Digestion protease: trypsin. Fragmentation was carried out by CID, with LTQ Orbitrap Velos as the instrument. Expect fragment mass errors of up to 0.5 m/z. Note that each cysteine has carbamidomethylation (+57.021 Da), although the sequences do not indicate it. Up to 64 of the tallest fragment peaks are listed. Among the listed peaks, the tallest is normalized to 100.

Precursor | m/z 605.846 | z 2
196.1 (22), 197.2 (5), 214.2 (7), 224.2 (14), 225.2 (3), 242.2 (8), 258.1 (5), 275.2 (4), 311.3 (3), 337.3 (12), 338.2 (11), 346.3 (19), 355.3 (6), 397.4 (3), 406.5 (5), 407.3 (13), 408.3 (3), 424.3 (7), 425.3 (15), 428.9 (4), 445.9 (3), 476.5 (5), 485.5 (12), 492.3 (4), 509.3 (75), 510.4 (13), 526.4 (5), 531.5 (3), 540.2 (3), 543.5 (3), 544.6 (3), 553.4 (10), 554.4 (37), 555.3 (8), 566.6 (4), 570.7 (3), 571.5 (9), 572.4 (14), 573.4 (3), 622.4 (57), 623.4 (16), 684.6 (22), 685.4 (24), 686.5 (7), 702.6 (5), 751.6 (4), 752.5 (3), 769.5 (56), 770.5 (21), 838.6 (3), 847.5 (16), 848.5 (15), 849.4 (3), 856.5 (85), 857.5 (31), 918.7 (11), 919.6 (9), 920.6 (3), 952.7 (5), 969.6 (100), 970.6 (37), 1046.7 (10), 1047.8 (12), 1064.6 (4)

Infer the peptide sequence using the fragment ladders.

Since the precursor at m/z 605.846 has charge 2+, its neutral mass is 1209.677 Da.

y ions, from the C-terminus, starting at water plus a proton (19.018):
y2 275.2: +256.2 = maybe K/Q + K/Q
y3 346.3: +71.1 = A
y4 509.3: +163.0 = Y
y5 622.4: +113.1 = L/I
y6 769.5: +147.1 = F
y7 856.5: +87.0 = S
y8 969.6: +113.1 = L/I
Going from the last y ion to the whole peptide (MH+): 241.1 = a gap (could be K/Q + L/I, in either order)

Stepping through the b ions from the N-terminus, beginning from a proton (1.007):
b2 242.2: +241.2 = a gap (could be K/Q + L/I, in either order)
b3 355.3: +113.1 = L/I
b(n) 702.6: +347.3 = a gap, not read here
b(n) 1064.6: +362.0 = a gap, not read here
End of the b ladder to MH+ - H2O: 128.1 = K/Q

From b 1064.6, y 275.2 and the neutral mass: 128.1 = K/Q

These singly charged ions give only part of the sequence: (241.2 Da)LSFLYA(K/Q)(K/Q). L = Leu or Ile.

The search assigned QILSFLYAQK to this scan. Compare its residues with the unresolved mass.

QI weighs 241.143, for the gap of 241.2.
Peptide mass: 1209.676 Da (calculated).

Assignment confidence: 99%
Assignments:
* 969.6 = y8+
* 856.5 = y7+
* 509.3 = y4+
* 622.4 = y5+
* 769.5 = y6+
* 970.6 = y8+ iso1
* 857.5 = y7+ iso1
* 685.4 = b6-NH3+
* 684.6 = b6-H2O+
* 770.5 = y6+ iso1
* 346.3 = y3+
* 623.4 = y5+ iso1
* 847.5 = b7-H2O+
* 425.3 = b4-NH3+
* 572.4 = b5-NH3+
* 224.2 = b2-H2O+
* 510.4 = y4+ iso1
* 337.3 = b3-H2O+
* 485.5 = y8++
* 918.7 = b8-H2O+
* 1046.7 = b9-H2O+
* 571.5 = b5-H2O+
* 242.2 = b2+
* 214.2 = a2+
* 686.5 = b6-NH3+ iso1
* 424.3 = b4-H2O+
* 355.3 = b3+
* 702.6 = b6+
* 258.1 = y2-NH3+
* 1064.6 = b9+
* 428.9 = y7++
* 492.3 = y4-NH3+
* 275.2 = y2+
* 838.6 = y7-H2O+
* 573.4 = b5-NH3+ iso1